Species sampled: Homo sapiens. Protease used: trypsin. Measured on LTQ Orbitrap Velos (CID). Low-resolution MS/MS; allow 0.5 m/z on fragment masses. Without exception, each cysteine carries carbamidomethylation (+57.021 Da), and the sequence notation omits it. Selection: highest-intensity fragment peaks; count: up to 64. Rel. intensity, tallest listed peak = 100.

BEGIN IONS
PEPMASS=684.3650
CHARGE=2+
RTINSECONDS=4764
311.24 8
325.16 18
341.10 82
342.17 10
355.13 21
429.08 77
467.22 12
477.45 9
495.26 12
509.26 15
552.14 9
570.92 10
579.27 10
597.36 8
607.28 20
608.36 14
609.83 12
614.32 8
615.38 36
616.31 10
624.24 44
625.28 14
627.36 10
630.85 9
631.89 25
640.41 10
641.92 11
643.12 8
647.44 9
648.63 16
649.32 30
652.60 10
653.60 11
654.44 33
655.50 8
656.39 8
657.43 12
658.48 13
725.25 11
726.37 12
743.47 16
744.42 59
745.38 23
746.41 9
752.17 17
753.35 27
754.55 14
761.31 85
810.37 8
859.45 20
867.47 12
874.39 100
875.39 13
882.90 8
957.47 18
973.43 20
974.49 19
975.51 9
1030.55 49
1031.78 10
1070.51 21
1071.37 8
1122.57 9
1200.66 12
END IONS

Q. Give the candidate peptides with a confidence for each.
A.
  NIR[Label:13C(6)15N(4)]DDEGFIIR[Label:13C(6)15N(4)] - 99%

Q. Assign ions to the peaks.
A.
* 509.26 = b4
* 570.92 = y9++
* 597.36 = y5-H2O
* 607.28 = b5-NH3
* 615.38 = y5
* 616.31 = y5 iso1
* 624.24 = b5
* 625.28 = b5 iso1
* 627.36 = y10++
* 726.37 = y6-H2O
* 744.42 = y6
* 745.38 = y6 iso1
* 753.35 = b6
* 810.37 = b7
* 859.45 = y7
* 957.47 = b8
* 974.49 = y8
* 975.51 = y8 iso1
* 1070.51 = b9
* 1071.37 = b9 iso1
* 1122.57 = y9-H2O

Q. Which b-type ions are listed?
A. b4, b5, b6, b7, b8 and b9.

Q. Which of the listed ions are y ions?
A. y5, y6, y7, y8, y9 and y10.

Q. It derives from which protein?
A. Unconventional myosin-VI (MYO6, Q9UM54), residues 570 to 580.